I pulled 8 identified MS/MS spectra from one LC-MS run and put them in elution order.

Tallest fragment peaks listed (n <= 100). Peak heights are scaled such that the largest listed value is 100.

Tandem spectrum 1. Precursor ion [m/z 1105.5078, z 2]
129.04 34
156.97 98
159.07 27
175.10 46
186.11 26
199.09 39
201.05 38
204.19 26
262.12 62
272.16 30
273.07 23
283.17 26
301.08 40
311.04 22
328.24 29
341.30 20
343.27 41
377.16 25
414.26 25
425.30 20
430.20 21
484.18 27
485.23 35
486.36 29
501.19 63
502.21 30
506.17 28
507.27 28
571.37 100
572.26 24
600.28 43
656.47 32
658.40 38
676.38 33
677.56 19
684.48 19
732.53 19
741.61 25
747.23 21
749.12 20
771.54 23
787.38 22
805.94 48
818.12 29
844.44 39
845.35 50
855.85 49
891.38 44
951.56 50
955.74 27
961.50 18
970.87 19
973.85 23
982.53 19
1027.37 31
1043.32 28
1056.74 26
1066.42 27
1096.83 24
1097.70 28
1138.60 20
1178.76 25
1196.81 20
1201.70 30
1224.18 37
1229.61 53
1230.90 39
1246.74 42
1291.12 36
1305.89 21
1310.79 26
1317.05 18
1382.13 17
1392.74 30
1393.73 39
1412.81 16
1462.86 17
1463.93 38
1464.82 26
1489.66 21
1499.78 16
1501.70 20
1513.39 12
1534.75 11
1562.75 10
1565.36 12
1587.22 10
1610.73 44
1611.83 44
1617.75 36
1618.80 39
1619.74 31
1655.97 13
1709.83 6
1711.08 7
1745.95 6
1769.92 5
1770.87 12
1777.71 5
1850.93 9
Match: DGQEAVFAYYDKFAVEDSR
Probability correct: 0.99
Matched intensity: 30%
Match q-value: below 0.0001
From protein: Tenascin-R (Tnr, Q8BYI9)
Organism: Mus musculus
Precursor neutral mass: 2209.001 Da
Fragment assignments: 175.10 is y1, 262.12 is y2, 377.16 is y3, 506.17 is y4, 676.38 is y6, 951.56 is y8, 1066.42 is y9, 1229.61 is y10, 1392.74 is y11, 732.53 is y12++, 1610.73 is y13, 805.94 is y13++, 1709.83 is y14, 891.38 is y15++, 955.74 is y16++, 301.08 is b3, 430.20 is b4, 501.19 is b5, 600.28 is b6, 747.23 is b7, 1534.75 is b13, 283.17 is b3-H2O, 484.18 is b5-NH3, 1096.83 is precursor-H2O++, 677.56 is y6 iso1, 1611.83 is y13 iso1

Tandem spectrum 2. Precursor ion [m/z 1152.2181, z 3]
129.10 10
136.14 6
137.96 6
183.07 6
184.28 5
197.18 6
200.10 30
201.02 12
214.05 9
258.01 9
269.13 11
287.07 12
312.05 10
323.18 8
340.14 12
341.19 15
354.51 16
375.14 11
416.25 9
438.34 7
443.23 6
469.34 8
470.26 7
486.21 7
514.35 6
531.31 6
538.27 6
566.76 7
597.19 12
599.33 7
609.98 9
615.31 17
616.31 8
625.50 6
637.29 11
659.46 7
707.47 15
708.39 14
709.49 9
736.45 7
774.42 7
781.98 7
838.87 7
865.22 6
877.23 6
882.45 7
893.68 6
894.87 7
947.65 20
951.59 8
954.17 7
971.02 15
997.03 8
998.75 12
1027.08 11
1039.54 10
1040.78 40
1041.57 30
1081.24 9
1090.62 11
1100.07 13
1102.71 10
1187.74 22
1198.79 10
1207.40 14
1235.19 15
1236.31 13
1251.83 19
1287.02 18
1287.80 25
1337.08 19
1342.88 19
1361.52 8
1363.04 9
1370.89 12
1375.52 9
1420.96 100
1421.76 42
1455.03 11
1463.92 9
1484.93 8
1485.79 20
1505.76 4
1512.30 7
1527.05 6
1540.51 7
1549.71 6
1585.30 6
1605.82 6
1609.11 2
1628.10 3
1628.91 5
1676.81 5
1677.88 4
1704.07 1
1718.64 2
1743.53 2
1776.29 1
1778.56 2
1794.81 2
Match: AQSAQEPAVAQAVVEEAVATEAEEEEEGAKQAGK
Probability correct: 0.99
Matched intensity: 41%
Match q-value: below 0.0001
From protein: IQ motif and SEC7 domain-containing protein 3 (Iqsec3, Q3TES0)
Organism: Mus musculus
Precursor neutral mass: 3453.632 Da
Fragment assignments: 531.31 is y5, 659.46 is y7, 1375.52 is y13, 1605.82 is y15, 1676.81 is y16, 838.87 is y16++, 1102.71 is y21++, 1187.74 is y23++, 1287.02 is y25++, 1337.08 is y26++, 1420.96 is y28++, 947.65 is y28+++, 200.10 is b2, 287.07 is b3, 486.21 is b5, 615.31 is b6, 882.45 is b9, 1040.78 is b21++, 1527.05 is b30++, 129.10 is y1-H2O, 514.35 is y5-NH3, 183.07 is b2-NH3, 269.13 is b3-H2O, 340.14 is b4-H2O, 341.19 is b4-NH3, 469.34 is b5-NH3, 597.19 is b6-H2O, 1251.83 is y24++ or b13, 616.31 is b6 iso1, 1677.88 is y16 iso1

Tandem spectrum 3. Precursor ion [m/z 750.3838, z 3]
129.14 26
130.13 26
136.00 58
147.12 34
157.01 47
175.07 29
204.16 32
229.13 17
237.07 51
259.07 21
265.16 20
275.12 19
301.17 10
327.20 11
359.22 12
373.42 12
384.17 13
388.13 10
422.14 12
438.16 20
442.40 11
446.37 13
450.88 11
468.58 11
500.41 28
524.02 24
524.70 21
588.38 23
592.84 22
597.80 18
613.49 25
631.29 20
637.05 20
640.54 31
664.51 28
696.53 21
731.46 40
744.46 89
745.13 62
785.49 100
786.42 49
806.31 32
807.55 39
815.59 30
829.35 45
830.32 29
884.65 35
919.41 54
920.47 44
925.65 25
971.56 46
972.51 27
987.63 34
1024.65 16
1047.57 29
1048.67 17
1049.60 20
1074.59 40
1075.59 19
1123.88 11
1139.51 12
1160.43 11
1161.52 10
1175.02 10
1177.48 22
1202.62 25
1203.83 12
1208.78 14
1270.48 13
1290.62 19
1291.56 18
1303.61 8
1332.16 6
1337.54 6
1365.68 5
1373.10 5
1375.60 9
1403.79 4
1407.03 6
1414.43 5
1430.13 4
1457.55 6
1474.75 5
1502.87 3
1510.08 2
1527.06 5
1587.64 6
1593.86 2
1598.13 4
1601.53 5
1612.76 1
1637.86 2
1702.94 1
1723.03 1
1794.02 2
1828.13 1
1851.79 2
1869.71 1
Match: TYFAHDALQQCSVGDIVLLR
Probability correct: 0.99
Matched intensity: 46%
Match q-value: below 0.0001
From protein: Small ribosomal subunit protein uS17m (Mrps17, Q9CQE3)
Organism: Mus musculus
Precursor neutral mass: 2248.130 Da
Fragment assignments: 175.07 is y1, 500.41 is y4, 613.49 is y5, 785.49 is y7, 884.65 is y8, 971.56 is y9, 1202.62 is y11, 815.59 is y15++, 265.16 is b2, 806.31 is b7, 919.41 is b8, 1047.57 is b9, 524.70 is b9++, 588.38 is b10++, 1365.68 is b12, 157.01 is y1-H2O, 592.84 is y11-H2O++, 237.07 is a2, 384.17 is a3, 1337.54 is a12, 1074.59 is y10 or y19++, 744.46 is precursor-H2O+++, 136.00 is Imm-Y, 786.42 is y7 iso1, 972.51 is y9 iso1, 1048.67 is b9 iso1

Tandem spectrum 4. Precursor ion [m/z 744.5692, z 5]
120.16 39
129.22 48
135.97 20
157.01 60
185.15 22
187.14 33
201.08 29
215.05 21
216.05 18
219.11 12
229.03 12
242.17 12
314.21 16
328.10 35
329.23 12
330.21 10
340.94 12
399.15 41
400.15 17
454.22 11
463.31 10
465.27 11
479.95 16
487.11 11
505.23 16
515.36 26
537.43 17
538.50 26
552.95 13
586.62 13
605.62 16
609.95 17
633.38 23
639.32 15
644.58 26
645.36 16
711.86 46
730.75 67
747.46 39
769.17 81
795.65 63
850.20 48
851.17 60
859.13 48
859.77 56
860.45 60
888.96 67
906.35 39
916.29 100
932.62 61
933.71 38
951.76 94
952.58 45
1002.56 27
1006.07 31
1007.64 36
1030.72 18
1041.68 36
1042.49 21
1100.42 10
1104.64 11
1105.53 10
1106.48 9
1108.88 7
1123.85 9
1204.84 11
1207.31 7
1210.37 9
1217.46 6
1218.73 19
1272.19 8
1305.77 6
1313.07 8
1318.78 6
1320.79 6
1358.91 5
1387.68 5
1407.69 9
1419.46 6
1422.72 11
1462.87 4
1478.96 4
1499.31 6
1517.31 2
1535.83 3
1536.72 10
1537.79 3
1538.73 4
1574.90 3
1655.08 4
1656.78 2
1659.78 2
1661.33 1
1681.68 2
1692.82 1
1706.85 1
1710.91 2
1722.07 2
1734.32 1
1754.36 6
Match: LSKPCCYIFPGGRGDSALFAVNGFNMLINGGSERK
Probability correct: 0.99
Matched intensity: 33%
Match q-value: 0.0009
From protein: Microtubule-associated protein 1B (Map1b, P14873)
Organism: Mus musculus
Precursor neutral mass: 3717.810 Da
Fragment assignments: 633.38 is y6, 747.46 is y7, 860.45 is y8, 1104.64 is y10, 552.95 is y10++, 1218.73 is y11, 609.95 is y11++, 1536.72 is y14, 769.17 is y14++, 1706.85 is y16, 888.96 is y26+++, 201.08 is b2, 795.65 is b7, 605.62 is b11++, 916.29 is b26+++, 129.22 is y1-H2O, 711.86 is b13++ or y13++, 1422.72 is y13 or b13, 120.16 is Imm-F, 135.97 is Imm-Y, 1537.79 is y14 iso1

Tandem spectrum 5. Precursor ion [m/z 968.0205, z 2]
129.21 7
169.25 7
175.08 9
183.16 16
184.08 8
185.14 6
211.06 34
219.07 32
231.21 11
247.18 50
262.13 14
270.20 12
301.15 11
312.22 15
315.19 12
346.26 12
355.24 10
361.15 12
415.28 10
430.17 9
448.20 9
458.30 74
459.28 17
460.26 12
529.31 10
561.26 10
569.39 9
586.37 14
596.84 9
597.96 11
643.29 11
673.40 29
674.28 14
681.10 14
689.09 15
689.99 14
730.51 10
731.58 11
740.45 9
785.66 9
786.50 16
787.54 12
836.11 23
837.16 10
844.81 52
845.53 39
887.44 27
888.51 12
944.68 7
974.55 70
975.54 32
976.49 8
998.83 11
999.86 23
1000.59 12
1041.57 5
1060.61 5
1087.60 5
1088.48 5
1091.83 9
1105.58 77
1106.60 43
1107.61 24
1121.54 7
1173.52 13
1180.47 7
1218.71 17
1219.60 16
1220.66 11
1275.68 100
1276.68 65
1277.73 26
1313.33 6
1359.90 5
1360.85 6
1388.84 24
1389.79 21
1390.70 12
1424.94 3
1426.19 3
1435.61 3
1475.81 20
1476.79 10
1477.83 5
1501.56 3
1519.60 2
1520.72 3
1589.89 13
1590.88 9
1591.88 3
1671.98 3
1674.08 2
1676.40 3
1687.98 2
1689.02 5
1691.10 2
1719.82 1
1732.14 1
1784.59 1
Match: VFVNSLGLMSTLSQPVSR
Probability correct: 0.99
Matched intensity: 64%
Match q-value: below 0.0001
From protein: A-kinase anchor protein SPHKAP (Sphkap, Q6NSW3)
Organism: Mus musculus
Precursor neutral mass: 1934.026 Da
Fragment assignments: 175.08 is y1, 262.13 is y2, 361.15 is y3, 458.30 is y4, 586.37 is y5, 673.40 is y6, 786.50 is y7, 887.44 is y8, 974.55 is y9, 1105.58 is y10, 1218.71 is y11, 1275.68 is y12, 1388.84 is y13, 1475.81 is y14, 1589.89 is y15, 1689.02 is y16, 844.81 is y16++, 247.18 is b2, 346.26 is b3, 460.26 is b4, 1477.83 is b14, 569.39 is y5-NH3, 1087.60 is y10-H2O, 1088.48 is y10-NH3, 1671.98 is y16-NH3, 836.11 is y16-H2O++, 529.31 is b5-H2O, 643.29 is b6-NH3, 219.07 is a2, 1121.54 is a11, 459.28 is y4 iso1, 674.28 is y6 iso1, 888.51 is y8 iso1, 975.54 is y9 iso1, 1106.60 is y10 iso1, 1219.60 is y11 iso1, 1276.68 is y12 iso1, 1389.79 is y13 iso1, 1476.79 is y14 iso1, 1590.88 is y15 iso1

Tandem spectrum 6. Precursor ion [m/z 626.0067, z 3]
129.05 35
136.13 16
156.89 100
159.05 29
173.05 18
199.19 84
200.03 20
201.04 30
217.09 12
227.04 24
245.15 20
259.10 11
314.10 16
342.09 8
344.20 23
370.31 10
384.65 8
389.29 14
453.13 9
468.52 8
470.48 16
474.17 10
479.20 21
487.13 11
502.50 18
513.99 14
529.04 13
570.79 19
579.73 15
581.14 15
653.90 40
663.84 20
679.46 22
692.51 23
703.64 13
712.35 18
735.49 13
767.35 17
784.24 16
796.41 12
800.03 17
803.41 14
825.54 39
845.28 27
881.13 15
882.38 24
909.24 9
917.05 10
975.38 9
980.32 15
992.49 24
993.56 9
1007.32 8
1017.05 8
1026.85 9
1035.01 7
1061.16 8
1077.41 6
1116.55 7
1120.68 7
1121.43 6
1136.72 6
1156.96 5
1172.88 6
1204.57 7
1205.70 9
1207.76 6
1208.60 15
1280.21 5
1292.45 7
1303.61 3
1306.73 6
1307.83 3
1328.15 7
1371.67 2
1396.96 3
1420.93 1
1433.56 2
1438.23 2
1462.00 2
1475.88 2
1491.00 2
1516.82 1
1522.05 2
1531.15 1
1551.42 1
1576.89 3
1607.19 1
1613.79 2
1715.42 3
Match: IIDEVVSKFLDDLGNAK
Probability correct: 0.99
Matched intensity: 36%
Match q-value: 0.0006
From protein: BAG family molecular chaperone regulator 2 (Bag2, Q91YN9)
Organism: Mus musculus
Precursor neutral mass: 1874.998 Da
Fragment assignments: 389.29 is y4, 502.50 is y5, 845.28 is y8, 992.49 is y9, 1120.68 is y10, 1207.76 is y11, 1306.73 is y12, 653.90 is y12++, 703.64 is y13++, 825.54 is y15++, 882.38 is y16++, 227.04 is b2, 342.09 is b3, 129.05 is y1-H2O, 453.13 is b4-H2O, 735.49 is b13-H2O++, 199.19 is a2, 201.04 is y2-NH3 or y6-NH3+++, 314.10 is a3 or y3-H2O, 993.56 is y9 iso1, 1307.83 is y12 iso1

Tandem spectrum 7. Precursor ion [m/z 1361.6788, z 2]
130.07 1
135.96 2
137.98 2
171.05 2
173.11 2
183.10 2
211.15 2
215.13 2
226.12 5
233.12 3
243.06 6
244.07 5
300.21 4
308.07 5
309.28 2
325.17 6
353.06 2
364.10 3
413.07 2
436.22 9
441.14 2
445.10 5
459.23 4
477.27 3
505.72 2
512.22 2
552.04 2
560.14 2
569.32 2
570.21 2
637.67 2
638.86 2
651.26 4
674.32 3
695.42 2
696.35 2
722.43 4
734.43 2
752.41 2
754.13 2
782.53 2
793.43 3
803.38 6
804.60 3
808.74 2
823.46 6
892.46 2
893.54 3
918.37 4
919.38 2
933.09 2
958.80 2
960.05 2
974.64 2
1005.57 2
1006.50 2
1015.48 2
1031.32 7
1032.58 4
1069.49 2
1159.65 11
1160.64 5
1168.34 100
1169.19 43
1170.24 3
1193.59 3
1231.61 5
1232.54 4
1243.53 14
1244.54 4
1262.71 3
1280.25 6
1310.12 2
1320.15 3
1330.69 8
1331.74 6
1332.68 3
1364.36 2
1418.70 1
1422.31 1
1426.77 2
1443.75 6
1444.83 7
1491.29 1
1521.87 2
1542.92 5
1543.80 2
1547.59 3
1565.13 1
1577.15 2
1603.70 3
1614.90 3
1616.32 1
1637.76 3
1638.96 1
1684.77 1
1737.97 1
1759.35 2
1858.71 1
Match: DNGTPPLQSQAAVIVTVLDENDNSPK
Probability correct: 0.99
Matched intensity: 41%
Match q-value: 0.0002
From protein: Protocadherin 9 (Pcdh9, F8VPK8)
Organism: Mus musculus
Precursor neutral mass: 2721.343 Da
Fragment assignments: 674.32 is y6, 803.38 is y7, 918.37 is y8, 1231.61 is y11, 1330.69 is y12, 1443.75 is y13, 722.43 is y13++, 1542.92 is y14, 1168.34 is y22++, 695.42 is b7, 823.46 is b8, 226.12 is y2-H2O, 1426.77 is y13-NH3, 892.46 is b9-H2O, 893.54 is b9-NH3, 1262.71 is b13-NH3, 919.38 is y8 iso1, 1232.54 is y11 iso1, 1331.74 is y12 iso1, 1444.83 is y13 iso1, 1543.80 is y14 iso1

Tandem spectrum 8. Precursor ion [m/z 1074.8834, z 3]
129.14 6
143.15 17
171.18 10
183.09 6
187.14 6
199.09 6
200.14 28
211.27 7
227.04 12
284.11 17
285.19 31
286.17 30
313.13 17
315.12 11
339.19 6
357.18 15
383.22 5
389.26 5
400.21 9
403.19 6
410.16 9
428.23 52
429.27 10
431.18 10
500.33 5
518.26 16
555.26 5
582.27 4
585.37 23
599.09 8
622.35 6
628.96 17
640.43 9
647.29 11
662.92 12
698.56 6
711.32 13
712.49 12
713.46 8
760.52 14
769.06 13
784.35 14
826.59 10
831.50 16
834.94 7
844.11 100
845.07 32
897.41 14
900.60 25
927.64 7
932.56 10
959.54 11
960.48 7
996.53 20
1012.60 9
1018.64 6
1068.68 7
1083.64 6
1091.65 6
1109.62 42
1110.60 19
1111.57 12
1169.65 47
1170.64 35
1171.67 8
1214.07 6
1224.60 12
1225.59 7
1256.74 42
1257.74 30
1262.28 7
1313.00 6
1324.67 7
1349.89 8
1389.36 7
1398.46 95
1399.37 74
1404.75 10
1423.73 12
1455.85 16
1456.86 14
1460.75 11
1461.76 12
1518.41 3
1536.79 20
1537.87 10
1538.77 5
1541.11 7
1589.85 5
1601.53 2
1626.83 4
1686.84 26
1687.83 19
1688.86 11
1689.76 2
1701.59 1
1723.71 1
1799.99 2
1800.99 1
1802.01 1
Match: AAGLDPGEGEEGKIVLPEGFSPIQALEELEK
Probability correct: 0.99
Matched intensity: 61%
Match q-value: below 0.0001
From protein: WD repeat-containing protein 81 (Wdr81, Q5ND34)
Organism: Mus musculus
Precursor neutral mass: 3221.628 Da
Fragment assignments: 389.26 is y3, 518.26 is y4, 647.29 is y5, 760.52 is y6, 831.50 is y7, 959.54 is y8, 1169.65 is y10, 585.37 is y10++, 628.96 is y11++, 1460.75 is y13, 1589.85 is y14, 1686.84 is y15, 844.11 is y15++, 1799.99 is y16, 900.60 is y16++, 1349.89 is y25++, 1398.46 is y26++, 932.56 is y26+++, 1455.85 is y27++, 1541.11 is y29++, 143.15 is b2, 200.14 is b3, 313.13 is b4, 428.23 is b5, 582.27 is b7, 711.32 is b8, 897.41 is b10, 1083.64 is b12, 1324.67 is b14, 662.92 is b14++, 1423.73 is b15, 1536.79 is b16, 769.06 is b16++, 129.14 is y1-H2O, 500.33 is y4-H2O, 834.94 is y15-H2O++, 1389.36 is y26-H2O++, 410.16 is b5-H2O, 1018.64 is b21-H2O++, 285.19 is a4, 400.21 is a5, 1256.74 is y11 or y23++, 429.27 is b5 iso1, 960.48 is y8 iso1, 1170.64 is y10 iso1, 1461.76 is y13 iso1, 1537.87 is b16 iso1, 1687.83 is y15 iso1, 1800.99 is y16 iso1

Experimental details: Source organism: Mus musculus. The study seeks binding partners of the synaptic protein CTNND2 (delta-catenin) in developing synapses. Synaptic membrane fractions from postnatal day 15 mouse brains were immunoprecipitated with an anti-CTNND2 antibody or control rabbit IgG, and the bound proteins were identified by LC-MS/MS. The sample: strain: Swiss; material: brain synaptic membrane fraction; time: postnatal day 15. Digestion: trypsin. Instrument: Orbitrap Fusion; fragmentation: HCD. Fragment m/z values are accurate only to about 0.5.